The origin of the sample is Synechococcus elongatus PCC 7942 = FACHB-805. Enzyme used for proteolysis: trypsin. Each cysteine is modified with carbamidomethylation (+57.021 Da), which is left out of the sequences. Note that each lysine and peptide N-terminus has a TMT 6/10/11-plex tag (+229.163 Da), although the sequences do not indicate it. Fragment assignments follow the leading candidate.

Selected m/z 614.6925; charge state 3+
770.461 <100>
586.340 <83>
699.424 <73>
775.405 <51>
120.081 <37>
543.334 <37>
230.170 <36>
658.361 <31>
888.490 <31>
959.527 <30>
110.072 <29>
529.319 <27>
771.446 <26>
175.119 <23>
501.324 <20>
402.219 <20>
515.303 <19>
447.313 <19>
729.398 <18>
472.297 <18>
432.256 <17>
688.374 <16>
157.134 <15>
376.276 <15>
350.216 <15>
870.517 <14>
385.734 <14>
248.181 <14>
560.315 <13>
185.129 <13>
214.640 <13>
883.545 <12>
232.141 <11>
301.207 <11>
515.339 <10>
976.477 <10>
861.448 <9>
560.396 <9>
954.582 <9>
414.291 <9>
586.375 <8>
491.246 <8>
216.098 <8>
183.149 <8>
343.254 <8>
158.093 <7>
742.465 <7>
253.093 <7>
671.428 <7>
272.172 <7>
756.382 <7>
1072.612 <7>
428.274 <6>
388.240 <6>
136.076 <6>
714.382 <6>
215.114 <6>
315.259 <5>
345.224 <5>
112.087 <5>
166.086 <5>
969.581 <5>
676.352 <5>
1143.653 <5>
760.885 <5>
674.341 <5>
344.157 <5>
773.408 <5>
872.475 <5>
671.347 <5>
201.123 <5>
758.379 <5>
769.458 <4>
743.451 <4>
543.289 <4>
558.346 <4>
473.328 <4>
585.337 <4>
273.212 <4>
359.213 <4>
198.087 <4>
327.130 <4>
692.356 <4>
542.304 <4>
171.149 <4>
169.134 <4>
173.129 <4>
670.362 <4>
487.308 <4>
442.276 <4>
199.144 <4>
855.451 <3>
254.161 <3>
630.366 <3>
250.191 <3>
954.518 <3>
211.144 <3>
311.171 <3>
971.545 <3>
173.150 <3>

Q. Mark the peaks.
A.
imm R-NH3 112.09
int. IA-CO 157.13
y1-NH3 158.09
int. LS-CO 173.13
y1 175.12
int. IA 185.13
int. SQ-H2O 198.09
int. LS 201.12
y2-NH3 215.11
int. SQ 216.10
tag ion 230.17
y2 232.14
int. SQQ 344.16
y3 345.22
b2 402.22
y4 432.26
a3 487.31
b3 515.30
y5-H2O 542.30
y5-NH3 543.29
a4 558.35
y5 560.32
b4 586.34
y6-H2O 670.36
y6-NH3 671.35
a5 671.43
y6 688.37
b5 699.42
a6 742.47
y7-NH3 758.38
b6 770.46
y7 775.41
b7 883.55
y8 888.49
b8 954.58
y9 959.53
y10 1072.61
y11 1143.65

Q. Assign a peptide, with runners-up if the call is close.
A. GDIALAIALSQQSLGR
Estimated confidence: 99%
Competing matches: nothing close

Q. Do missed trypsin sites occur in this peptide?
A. Missed sites: 0.

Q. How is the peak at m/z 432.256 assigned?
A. m/z 432.256: y4, the last 4 residues (SLGR), charge 1+.

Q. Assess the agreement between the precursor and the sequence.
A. Taking 614.6931 as the calculated m/z, the error equals -0.9 ppm.

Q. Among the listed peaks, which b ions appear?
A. b2, b3, b4, b5, b6, b7 and b8.